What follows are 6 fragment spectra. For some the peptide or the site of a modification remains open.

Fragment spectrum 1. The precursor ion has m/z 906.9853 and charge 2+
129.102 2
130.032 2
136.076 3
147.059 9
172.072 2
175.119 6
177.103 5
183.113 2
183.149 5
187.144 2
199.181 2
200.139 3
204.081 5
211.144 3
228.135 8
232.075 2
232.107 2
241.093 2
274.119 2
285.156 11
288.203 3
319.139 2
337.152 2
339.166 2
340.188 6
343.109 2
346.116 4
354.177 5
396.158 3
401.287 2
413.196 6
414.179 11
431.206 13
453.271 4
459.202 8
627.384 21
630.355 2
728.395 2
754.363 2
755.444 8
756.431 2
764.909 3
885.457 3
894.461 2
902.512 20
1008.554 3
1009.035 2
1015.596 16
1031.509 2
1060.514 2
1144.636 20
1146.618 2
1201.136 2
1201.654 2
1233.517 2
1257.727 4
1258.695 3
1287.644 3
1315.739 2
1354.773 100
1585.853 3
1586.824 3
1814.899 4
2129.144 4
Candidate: LNGC(pam)PIELFQPEILR
Confidence: probable, 90%
Alternative assignments: none close
Mods: propionamide on C4; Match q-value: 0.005; Precursor neutral mass: 1811.956 Da
Peak identities:
* 172.072 = NG internal
* 175.119 = y1
* 183.149 = PI-CO internal
* 200.139 = a2
* 204.081 = GC(pam)-CO internal
* 211.144 = PI internal
* 228.135 = b2
* 232.075 = GC(pam) internal
* 285.156 = b3
* 288.203 = y2
* 340.188 = PIE internal
* 346.116 = NGC(pam) internal
* 401.287 = y3
* 431.206 = a4
* 453.271 = PIEL internal
* 459.202 = b4
* 627.384 = y5
* 728.395 = PIELFQ internal
* 755.444 = y6
* 764.909 = y12²⁺
* 902.512 = y7
* 1015.596 = y8
* 1144.636 = y9
* 1257.727 = y10
* 1354.773 = y11
* 1585.853 = y13

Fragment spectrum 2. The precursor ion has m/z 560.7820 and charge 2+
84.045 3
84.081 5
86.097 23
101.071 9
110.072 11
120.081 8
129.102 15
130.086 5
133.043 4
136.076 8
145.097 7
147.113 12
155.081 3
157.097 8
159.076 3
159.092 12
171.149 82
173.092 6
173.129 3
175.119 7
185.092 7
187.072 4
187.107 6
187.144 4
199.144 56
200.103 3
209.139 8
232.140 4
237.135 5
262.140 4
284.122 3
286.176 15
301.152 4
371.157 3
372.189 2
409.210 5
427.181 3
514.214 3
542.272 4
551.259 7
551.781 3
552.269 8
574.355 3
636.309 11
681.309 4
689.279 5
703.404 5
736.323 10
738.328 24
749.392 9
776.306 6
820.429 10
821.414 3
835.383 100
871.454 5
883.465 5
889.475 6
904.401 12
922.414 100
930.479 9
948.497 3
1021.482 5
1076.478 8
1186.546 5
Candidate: VVSPGEE(me)FDK
Confidence: probable, 85%
Alternative assignments: none close
Mods: methylation on E7; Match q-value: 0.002; Precursor neutral mass: 1119.549 Da
Peak identities:
* 84.045 = E-H2O immonium
* 84.081 = K-NH3 immonium
* 120.081 = F immonium
* 129.102 = y1-H2O
* 130.086 = y1-NH3
* 147.113 = y1
* 155.081 = PG internal
* 157.097 = SP-CO internal
* 159.076 = GE-CO internal
* 171.149 = a2
* 185.092 = SP internal
* 187.072 = GE internal
* 187.107 = VS internal
* 199.144 = b2
* 262.140 = y2
* 284.122 = PGE internal
* 286.176 = b3
* 371.157 = SPGE internal
* 409.210 = y3
* 427.181 = PGEE(me) internal
* 552.269 = y4
* 681.309 = y5
* 689.279 = PGEE(me)FD internal
* 738.328 = y6
* 835.383 = y7
* 904.401 = y8-H2O
* 922.414 = y8
* 1021.482 = y9

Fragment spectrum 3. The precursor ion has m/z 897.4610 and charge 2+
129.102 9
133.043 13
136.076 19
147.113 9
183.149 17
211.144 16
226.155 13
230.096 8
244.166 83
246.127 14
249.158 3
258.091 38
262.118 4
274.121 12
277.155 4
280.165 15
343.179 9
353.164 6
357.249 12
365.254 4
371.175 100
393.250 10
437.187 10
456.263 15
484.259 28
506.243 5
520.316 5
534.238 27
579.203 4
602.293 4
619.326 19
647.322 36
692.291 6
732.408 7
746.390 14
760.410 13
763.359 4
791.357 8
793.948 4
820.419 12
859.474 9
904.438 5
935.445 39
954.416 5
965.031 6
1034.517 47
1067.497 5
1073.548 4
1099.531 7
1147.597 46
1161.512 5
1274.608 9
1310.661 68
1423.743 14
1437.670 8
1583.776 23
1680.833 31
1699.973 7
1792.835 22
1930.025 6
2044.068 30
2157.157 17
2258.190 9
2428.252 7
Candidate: LPC(cam)IYLVDS(fo)GGAYLPK
Confidence: probable, 85%
Alternative assignments: none close
Mods: carbamidomethylation on C3 and formylation on S9; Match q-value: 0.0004; Precursor neutral mass: 1792.907 Da
Peak identities:
* 129.102 = y1-H2O
* 133.043 = C(cam) immonium
* 136.076 = Y immonium
* 147.113 = y1
* 183.149 = a2
* 211.144 = b2
* 226.155 = y2-H2O
* 230.096 = PC(cam)-CO internal
* 244.166 = y2
* 246.127 = C(cam)I-CO internal
* 249.158 = IY-CO internal
* 258.091 = PC(cam) internal
* 274.121 = C(cam)I internal
* 277.155 = IY internal
* 343.179 = a3
* 353.164 = b3-H2O
* 357.249 = y3
* 371.175 = b3
* 437.187 = C(cam)IY internal
* 456.263 = a4
* 484.259 = b4
* 520.316 = y4
* 534.238 = PC(cam)IY internal
* 619.326 = a5
* 647.322 = b5
* 732.408 = a6
* 746.390 = PC(cam)IYLV internal
* 760.410 = b6
* 820.419 = y8
* 859.474 = b7
* 935.445 = y9
* 1034.517 = y10
* 1147.597 = y11
* 1274.608 = b12
* 1310.661 = y12
* 1423.743 = y13
* 1437.670 = b13
* 1583.776 = y14
* 1680.833 = y15

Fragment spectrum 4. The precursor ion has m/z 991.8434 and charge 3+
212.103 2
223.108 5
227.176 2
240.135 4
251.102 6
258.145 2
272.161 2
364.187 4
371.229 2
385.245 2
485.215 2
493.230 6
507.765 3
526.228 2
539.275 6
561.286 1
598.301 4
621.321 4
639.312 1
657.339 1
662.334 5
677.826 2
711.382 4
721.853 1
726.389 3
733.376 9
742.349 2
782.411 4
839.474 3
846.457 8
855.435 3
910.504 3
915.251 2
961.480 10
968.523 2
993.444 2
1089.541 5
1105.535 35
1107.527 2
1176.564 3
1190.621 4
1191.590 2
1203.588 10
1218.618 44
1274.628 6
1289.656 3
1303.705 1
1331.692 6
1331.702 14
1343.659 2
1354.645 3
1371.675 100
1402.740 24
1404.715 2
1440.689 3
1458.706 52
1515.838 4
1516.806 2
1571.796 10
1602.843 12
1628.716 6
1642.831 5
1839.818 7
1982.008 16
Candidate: SYIEKPNC(cam)IILAISPANQDLATS(fo)DAIK
Confidence: likely, 80%
Alternative assignments: none close
Precursor neutral mass: 2972.508 Da
Peak identities:
* 212.103 = PN internal
* 223.108 = a2
* 227.176 = II internal
* 240.135 = EK-H2O internal
* 251.102 = b2
* 258.145 = EK internal
* 272.161 = AIS internal
* 364.187 = b3
* 371.229 = IEK internal
* 385.245 = LAIS internal
* 485.215 = PNC(cam)I internal
* 493.230 = b4
* 526.228 = PANQD internal
* 561.286 = y5
* 598.301 = PNC(cam)II internal
* 621.321 = b5
* 639.312 = PANQDL internal
* 662.334 = y6
* 677.826 = y13-NH3²⁺
* 711.382 = PNC(cam)IIL internal
* 733.376 = y7
* 846.457 = y8
* 961.480 = y9
* 1089.541 = y10
* 1105.535 = b9
* 1190.621 = a10
* 1203.588 = y11
* 1218.618 = b10
* 1274.628 = y12
* 1303.705 = a11
* 1331.702 = b11
* 1354.645 = y13-NH3
* 1371.675 = y13
* 1402.740 = b12
* 1440.689 = y14-H2O
* 1458.706 = y14
* 1515.838 = b13
* 1571.796 = y15
* 1602.843 = b14
* 1642.831 = y16

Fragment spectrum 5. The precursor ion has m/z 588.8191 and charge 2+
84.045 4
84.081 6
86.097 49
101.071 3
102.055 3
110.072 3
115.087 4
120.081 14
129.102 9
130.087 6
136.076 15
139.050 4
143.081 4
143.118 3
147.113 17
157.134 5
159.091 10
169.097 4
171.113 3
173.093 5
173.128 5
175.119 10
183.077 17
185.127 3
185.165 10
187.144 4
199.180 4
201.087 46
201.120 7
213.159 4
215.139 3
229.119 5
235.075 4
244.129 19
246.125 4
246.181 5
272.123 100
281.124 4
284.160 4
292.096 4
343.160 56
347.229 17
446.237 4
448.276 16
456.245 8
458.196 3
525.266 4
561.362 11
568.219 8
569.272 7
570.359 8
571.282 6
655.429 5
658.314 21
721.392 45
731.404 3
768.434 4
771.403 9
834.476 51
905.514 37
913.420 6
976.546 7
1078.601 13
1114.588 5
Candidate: (fo)-TAAALC(cam)LTTVK
Confidence: probable, 85%
Alternative assignments: none close
Mods: formylation on the N-terminus and carbamidomethylation on C6; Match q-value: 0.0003; Precursor neutral mass: 1175.624 Da
Peak identities:
* 84.081 = K-NH3 immonium
* 86.097 = L/I immonium
* 102.055 = a1
* 115.087 = AA-CO internal
* 129.102 = y1-H2O
* 130.087 = y1-NH3
* 143.081 = AA internal
* 147.113 = y1
* 157.134 = AL-CO internal
* 173.093 = a2
* 183.077 = b2-H2O
* 185.127 = AL internal
* 187.144 = LT-CO internal
* 201.087 = b2
* 215.139 = LT internal
* 244.129 = a3
* 246.181 = y2
* 272.123 = b3
* 343.160 = b4
* 347.229 = y3
* 448.276 = y4
* 456.245 = b5
* 561.362 = y5
* 721.392 = y6
* 834.476 = y7
* 905.514 = y8
* 976.546 = y9

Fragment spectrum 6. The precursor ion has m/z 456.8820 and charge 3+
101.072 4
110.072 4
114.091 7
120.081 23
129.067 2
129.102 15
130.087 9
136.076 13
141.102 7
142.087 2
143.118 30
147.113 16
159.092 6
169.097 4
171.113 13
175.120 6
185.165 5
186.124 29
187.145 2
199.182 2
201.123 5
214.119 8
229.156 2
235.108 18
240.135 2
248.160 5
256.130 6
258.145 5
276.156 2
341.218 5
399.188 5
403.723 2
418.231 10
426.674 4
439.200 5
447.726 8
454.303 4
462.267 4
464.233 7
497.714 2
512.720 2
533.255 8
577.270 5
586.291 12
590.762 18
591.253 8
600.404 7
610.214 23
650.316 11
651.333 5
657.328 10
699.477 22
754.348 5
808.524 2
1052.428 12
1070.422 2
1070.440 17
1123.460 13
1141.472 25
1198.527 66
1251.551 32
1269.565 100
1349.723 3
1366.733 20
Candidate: VAGASADILDAAEK, carrying a calcium ion in place of two protons (+37.947 Da) at an undetermined site
Confidence: probable, 90%
Alternative assignments: none close
Precursor neutral mass: 1367.624 Da
Peak identities:
* 101.072 = AG-CO internal
* 129.067 = AG internal
* 129.102 = y1-H2O
* 130.087 = y1-NH3
* 143.118 = a2
* 147.113 = y1
* 171.113 = b2
* 258.145 = y2-H2O
* 276.156 = y2
* 418.231 = y4
* 533.255 = y5
* 590.762 = y12-H2O²⁺
* 591.253 = y12-NH3²⁺
* 610.214 = b7
* 1198.527 = y12
* 1251.551 = y13-H2O
* 1269.565 = y13

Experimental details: The sample was sourced from Arabidopsis thaliana. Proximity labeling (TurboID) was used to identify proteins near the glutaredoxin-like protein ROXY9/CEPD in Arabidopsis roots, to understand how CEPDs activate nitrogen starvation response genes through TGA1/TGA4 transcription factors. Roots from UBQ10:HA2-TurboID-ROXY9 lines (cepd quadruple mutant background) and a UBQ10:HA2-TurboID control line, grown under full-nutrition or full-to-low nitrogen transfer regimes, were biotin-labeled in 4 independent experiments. Proteins were digested with trypsin. The experiment used Q Exactive HF as its mass spectrometer. Fragment m/z values are singly charged equivalents where a charge could be assigned, and as recorded otherwise.